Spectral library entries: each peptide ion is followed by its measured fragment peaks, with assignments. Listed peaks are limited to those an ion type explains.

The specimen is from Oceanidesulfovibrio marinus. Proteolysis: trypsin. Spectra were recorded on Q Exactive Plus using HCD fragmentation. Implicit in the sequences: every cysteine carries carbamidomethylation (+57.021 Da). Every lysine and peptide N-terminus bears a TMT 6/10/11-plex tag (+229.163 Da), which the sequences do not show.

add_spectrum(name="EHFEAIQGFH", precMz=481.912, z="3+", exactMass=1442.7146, data=[(110.071, 46, "immonium H"), (120.081, 100, "immonium F"), (156.077, 69, "y1"), (230.170, 31, "cleaved tag"), (248.639, 17, "b2++"), (249.123, 7, "int. FE-CO"), (277.118, 6, "int. FE"), (303.145, 7, "y2"), (322.172, 9, "b3++"), (348.156, 3, "int. FEA"), (359.212, 19, "b1"), (360.166, 12, "y3"), (386.694, 32, "b4++"), (422.213, 35, "b5++"), (468.276, 10, "a2"), (470.213, 5, "y4-H2O"), (471.197, 12, "y4-NH3"), (488.226, 3, "y4"), (496.271, 59, "b2"), (601.308, 5, "y5"), (643.340, 7, "b3"), (672.347, 8, "y6"), (772.381, 6, "b4"), (843.420, 7, "b5")])
Reliability: firm, 99%